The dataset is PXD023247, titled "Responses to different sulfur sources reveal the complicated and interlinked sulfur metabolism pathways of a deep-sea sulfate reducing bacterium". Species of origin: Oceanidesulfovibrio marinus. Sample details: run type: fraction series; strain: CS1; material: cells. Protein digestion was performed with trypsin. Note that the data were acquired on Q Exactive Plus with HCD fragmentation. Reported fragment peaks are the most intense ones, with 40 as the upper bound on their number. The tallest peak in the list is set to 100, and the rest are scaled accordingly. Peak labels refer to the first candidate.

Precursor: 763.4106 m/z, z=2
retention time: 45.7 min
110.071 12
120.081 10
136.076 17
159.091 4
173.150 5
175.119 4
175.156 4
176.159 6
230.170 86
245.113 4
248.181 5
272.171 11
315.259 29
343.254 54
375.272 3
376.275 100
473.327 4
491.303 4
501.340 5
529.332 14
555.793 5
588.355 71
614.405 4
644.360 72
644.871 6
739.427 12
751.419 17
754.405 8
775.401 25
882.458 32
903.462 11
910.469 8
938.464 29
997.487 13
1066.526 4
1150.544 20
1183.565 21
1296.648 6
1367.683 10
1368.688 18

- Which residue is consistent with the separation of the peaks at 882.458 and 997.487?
  The gap comes to 115.029. The residue that fits is aspartate (D), residue mass 115.027.

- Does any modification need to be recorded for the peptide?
  Yes; a TMT 6/10/11-plex tag on the N-terminus and a TMT 6/10/11-plex tag on K8.

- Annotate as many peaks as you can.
  * 376.28 = y1
* 491.30 = y2
* 588.36 = y3
* 751.42 = y4
* 882.46 = y5
* 997.49 = y6
* 1183.57 = y7
* 343.25 = b1
* 529.33 = b2
* 644.36 = b3
* 775.40 = b4
* 938.46 = b5
* 1150.54 = b7
* 315.26 = a1
* 501.34 = a2
* 910.47 = a5
* 754.41 = parent-18(2+)
* 136.08 = imm Y
* 159.09 = imm W
* 230.17 = whole tag

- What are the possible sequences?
  (tmt)-LWDMYPDK(tmt) 99%

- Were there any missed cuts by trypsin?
  It has none.

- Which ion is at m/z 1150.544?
  Assignment for m/z 1150.544: b7, i.e. the first 7 residues (LWDMYPD), charge 1+.

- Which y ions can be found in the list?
  y1, y2, y3, y4, y5, y6 and y7.